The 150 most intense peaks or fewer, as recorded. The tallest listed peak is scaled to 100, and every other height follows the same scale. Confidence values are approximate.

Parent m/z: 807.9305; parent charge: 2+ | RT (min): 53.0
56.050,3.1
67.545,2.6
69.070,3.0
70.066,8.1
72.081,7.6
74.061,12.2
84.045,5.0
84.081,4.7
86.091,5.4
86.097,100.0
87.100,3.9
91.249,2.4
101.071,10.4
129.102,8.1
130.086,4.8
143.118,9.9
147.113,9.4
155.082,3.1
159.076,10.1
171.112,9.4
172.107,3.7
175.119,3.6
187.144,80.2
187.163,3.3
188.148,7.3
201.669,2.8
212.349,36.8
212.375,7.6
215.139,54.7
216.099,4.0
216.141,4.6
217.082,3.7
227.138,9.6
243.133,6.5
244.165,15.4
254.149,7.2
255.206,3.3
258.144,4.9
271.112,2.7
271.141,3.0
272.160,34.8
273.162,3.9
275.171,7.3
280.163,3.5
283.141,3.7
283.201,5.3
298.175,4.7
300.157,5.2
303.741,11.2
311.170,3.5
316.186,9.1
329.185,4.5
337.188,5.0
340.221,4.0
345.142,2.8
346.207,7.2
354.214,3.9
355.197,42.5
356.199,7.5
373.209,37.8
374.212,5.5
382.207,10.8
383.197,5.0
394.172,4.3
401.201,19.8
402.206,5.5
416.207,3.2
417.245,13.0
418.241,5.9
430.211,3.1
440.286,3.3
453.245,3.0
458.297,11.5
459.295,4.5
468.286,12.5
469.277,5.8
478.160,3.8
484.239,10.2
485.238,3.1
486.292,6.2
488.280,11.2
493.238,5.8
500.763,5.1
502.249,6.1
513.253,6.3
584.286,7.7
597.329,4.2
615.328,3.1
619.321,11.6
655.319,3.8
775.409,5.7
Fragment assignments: 86.097 -> imm. L/I | 187.144 -> a2 | 215.139 -> b2 | 355.197 -> b4-H2O | 373.209 -> b4 | 272.160 -> int ITG | 401.201 -> int TGIE | 417.245 -> y4 | 468.286 -> b5-H2O | 74.061 -> a1 | 619.321 -> y6 | 458.297 -> a5 | 488.280 -> y5 | 382.207 -> int PGAGV | 101.071 -> imm. Q | 159.076 -> int TG | 143.118 -> int GI-CO | 147.113 -> y1 | 171.112 -> int GI | 316.186 -> b3 | 129.102 -> y1-H2O | 70.066 -> imm. P | 72.081 -> imm. V | 356.199 -> b4-H2O M+1 | 275.171 -> y2 | 188.148 -> a2 M+1 | 346.207 -> y3 | 254.149 -> int ITG-H2O | 243.133 -> int IE | 486.292 -> b5 | 775.409 -> y8 | 402.206 -> int TGIE M+1 | 374.212 -> b4 M+1 | 300.157 -> int GIE | 500.763 -> y11++ | 84.045 -> imm. E-H2O | 258.144 -> y2-NH3 | 130.086 -> y1-NH3 | 84.081 -> imm. K-NH3 | 298.175 -> b3-H2O | 216.141 -> b2 M+1 | 329.185 -> y3-NH3 | 597.329 -> b6-H2O | 87.100 -> imm. L/I M+1 | 273.162 -> int ITG M+1 | 283.141 -> int PGAG | 615.328 -> b6 | 155.082 -> int PG | 271.141 -> int AAQ
Proposed peptide: TITGIEPGAGVMAAAQK
Confidence in the match: 99%
PTMs: none; Bonds covered: 12 of 16

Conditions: The sample is from Fructobacillus tropaeoli. Enzyme: trypsin. MS instrument: Q Exactive HF | fragmentation: HCD.